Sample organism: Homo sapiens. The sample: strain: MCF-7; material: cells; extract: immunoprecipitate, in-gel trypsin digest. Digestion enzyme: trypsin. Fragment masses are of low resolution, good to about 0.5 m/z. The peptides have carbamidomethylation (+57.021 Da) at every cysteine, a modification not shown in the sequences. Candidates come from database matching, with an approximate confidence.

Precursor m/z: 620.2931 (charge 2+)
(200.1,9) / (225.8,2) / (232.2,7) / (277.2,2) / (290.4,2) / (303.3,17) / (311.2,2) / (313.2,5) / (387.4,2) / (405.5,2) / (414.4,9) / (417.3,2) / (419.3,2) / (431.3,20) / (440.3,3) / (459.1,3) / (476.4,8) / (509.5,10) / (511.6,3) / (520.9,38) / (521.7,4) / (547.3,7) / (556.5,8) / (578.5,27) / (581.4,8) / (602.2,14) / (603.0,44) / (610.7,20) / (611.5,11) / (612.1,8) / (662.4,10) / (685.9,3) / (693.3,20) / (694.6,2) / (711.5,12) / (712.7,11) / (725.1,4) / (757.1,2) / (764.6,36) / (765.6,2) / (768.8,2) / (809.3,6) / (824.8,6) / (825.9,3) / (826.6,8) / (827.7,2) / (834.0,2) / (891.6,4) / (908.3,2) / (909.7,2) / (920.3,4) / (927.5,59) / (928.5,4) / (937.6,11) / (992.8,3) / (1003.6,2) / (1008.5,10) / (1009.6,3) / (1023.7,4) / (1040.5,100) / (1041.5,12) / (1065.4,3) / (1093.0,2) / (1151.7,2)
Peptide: AQLM(+31.99)ADFQAGR (prob. 90%)
Modifications: dioxidation on M4 | Chemical formula: C51H82N16O18S | Intensity explained: 65% | Cleavages seen: 9 of 10 | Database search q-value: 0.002 | Protein's organism: Homo sapiens | Neutral mass: 1238.572 Da | Order not fixed by the main ion series: A1-Q2
Assigned peaks:
232.2,y(2)
303.3,y(3)
431.3,y(4)
578.5,y(5)
693.3,y(6)
764.6,y(7)
927.5,y(8)
1040.5,y(9)
520.9,y(9) 2+
200.1,b(2)
313.2,b(3)
476.4,b(4)
547.3,b(5)
662.4,b(6)
809.3,b(7)
937.6,b(8)
1008.5,b(9)
1065.4,b(10)
414.4,y(4)-NH3
459.1,b(4)-NH3
765.6,y(7) iso1
928.5,y(8) iso1
1009.6,b(9) iso1
1041.5,y(9) iso1